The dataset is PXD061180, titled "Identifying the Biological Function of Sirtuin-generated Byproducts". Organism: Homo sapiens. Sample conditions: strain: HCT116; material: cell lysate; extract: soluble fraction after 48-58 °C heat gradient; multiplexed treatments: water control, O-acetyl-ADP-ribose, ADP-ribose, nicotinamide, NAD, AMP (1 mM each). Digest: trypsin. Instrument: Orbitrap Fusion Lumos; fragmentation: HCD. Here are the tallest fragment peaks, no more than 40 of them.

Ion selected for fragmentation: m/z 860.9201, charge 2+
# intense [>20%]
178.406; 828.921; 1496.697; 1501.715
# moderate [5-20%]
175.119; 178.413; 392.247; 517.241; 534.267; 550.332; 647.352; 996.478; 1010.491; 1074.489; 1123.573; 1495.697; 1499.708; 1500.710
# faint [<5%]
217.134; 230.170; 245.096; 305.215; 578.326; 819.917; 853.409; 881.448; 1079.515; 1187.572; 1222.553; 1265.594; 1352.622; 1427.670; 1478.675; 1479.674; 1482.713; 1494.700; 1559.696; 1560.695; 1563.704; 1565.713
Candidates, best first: {"[TMTpro]-SWM[Oxidation]GYELPFDR": "very high"}
Modifications: a TMTpro tag on the N-terminus and oxidation on M3
Elemental formula: C73[13C]7H114N16[15N]2O22S
Monoisotopic mass: 1719.8251 Da
Precursor mass error: +0.3 ppm
Share of listed intensity explained: 56%
Bonds covered: 6 of 10
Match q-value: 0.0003
Source protein: Holocytochrome c-type synthase (HCCS, P53701)
Position in protein: 200-210
Precursor neutral mass: 1719.826 Da
Residues whose order the peaks leave open: G4-E6, P8-D10
Peaks accounted for: 175.119 = y(1); 305.215 = cleaved tag; 392.247 = b(1); 517.241 = y(4)-NH3; 534.267 = y(4); 550.332 = a(2); 578.326 = b(2); 647.352 = y(5); 828.921 = precursor-CH4SO(2+); 881.448 = b(5)-CH4SO; 996.478 = y(8); 1010.491 = b(6)-CH4SO; 1074.489 = b(6); 1079.515 = y(9)-CH4SO; 1123.573 = b(7)-CH4SO; 1187.572 = b(7); 1265.594 = y(10)-CH4SO